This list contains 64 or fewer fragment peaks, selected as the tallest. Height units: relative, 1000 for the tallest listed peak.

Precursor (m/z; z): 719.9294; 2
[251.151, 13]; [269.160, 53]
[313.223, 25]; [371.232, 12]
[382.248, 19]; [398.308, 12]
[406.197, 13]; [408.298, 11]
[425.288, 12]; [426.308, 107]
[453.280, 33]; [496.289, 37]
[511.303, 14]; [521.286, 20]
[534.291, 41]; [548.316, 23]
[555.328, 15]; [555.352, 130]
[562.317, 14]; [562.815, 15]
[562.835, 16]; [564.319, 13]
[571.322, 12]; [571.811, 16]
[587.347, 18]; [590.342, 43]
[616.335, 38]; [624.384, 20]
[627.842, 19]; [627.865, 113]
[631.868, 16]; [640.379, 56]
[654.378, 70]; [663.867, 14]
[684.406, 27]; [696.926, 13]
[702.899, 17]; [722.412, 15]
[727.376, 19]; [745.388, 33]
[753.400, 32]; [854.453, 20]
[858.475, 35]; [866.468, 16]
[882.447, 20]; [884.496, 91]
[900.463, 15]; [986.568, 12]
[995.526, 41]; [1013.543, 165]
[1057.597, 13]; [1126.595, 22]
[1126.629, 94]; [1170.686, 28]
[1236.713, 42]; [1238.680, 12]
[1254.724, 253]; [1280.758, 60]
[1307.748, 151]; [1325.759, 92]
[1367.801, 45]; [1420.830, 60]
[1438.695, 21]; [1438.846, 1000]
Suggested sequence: ALKIEYPKNIHL
Confidence: very strong, 99%
Mods: none
Bond coverage: 10 of 11
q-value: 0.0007
Neutral mass: 1437.844 Da
Residues the ladder does not order: Y6-P7
Annotated peaks:
251.151,y2-H2O
269.160,y2
313.223,b3
371.232,internal-KIE
382.248,y3
406.197,internal-IEY
408.298,b4-H2O
426.308,b4
453.280,internal-PKNI
496.289,y4
534.291,internal-KIEY
555.352,b5
590.342,internal-PKNIH
624.384,y5
627.865,y10 2+
654.378,b11 2+
684.406,y11 2+
884.496,y7
995.526,y8-H2O
1013.543,y8
1057.597,b9
1126.629,y9
1170.686,b10
1236.713,y10-H2O
1254.724,y10
1307.748,b11
1367.801,y11
1438.846,precursor

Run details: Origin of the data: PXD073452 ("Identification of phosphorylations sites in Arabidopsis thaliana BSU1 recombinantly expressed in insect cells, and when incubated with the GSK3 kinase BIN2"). The sample material stems from Arabidopsis thaliana. The peptides result from digestion with chymotrypsin.